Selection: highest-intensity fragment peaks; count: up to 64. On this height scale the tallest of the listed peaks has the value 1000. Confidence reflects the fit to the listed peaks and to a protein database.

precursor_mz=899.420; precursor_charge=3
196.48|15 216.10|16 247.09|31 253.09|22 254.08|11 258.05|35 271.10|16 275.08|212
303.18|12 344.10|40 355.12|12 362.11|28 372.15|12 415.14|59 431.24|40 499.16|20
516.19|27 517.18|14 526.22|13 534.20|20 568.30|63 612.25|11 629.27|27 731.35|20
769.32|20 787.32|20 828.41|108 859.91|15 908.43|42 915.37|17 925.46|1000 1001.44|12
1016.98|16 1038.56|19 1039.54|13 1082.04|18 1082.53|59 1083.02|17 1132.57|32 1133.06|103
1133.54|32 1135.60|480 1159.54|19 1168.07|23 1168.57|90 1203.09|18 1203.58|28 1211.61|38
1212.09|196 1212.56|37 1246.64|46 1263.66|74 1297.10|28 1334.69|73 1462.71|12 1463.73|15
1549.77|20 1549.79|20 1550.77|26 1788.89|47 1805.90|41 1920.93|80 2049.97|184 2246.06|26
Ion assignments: y2 +QR at 303.18; y3 +Q at 431.24; y4 +H at 568.30; y5 +Y at 731.35; y6 +P at 828.41; y7 +P at 925.46; y8 +L at 1038.56; y9 +P at 1135.60; y10 +Q at 1263.66; y11 +A at 1334.69; y13 +SQ at 1549.79; y15 +QQ at 1805.90; y16 +D at 1920.93; y17 +E at 2049.97; y18^2+ +I at 1082.04; y19^2+ +T at 1132.57; y20^2+ +A at 1168.07; y21^2+ +S at 1211.61; b2 +NC[+57.0215] at 275.08; b3 +S at 362.11; b5 +AT at 534.20; y7-NH3 at 908.43; y10-NH3 at 1246.64; y15-NH3 at 1788.89; y17-NH3^2+ at 1016.98; y19-H2O at 2246.06; y20-NH3^2+ at 1159.54; y21-NH3^2+ at 1203.09; b2-NH3 at 258.05; b3-H2O at 344.10; b4-H2O at 415.14; b5-H2O at 516.19; b5-NH3 at 517.18; b6-H2O at 629.27; a2 at 247.09; int(QS) at 216.10; int(DQQ) at 372.15
Assignment: NC[+57.0215]SATIEDQQSQAQPLPPYHQQR (0.99)
Mods: carbamidomethylation on C2
Chemical formula: C112H174N36O40S
Theoretical neutral mass: 2695.2409 Da
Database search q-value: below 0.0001
Protein: Uncharacterized protein (SMACR_00414, A0A8S8ZUJ9)
Taxon: Sordaria macrospora
Observed mass: 2695.238 Da
Order not shown by the fragments: N1-C2, S11-Q12, Q22-R23

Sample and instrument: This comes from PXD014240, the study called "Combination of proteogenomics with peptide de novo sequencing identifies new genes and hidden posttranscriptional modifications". The material is from Sordaria macrospora. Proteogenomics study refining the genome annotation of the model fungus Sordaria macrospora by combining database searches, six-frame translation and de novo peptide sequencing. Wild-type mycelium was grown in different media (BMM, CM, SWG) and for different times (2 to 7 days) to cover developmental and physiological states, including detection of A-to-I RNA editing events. Sample details: strain: R19027 (wild type); genotype: wild type; genome: PRJNA391581; material: mycelium; time: 7 days; medium: BMM liquid medium; method: trypsin digestion, pH 8. Digestion of the proteins employed trypsin.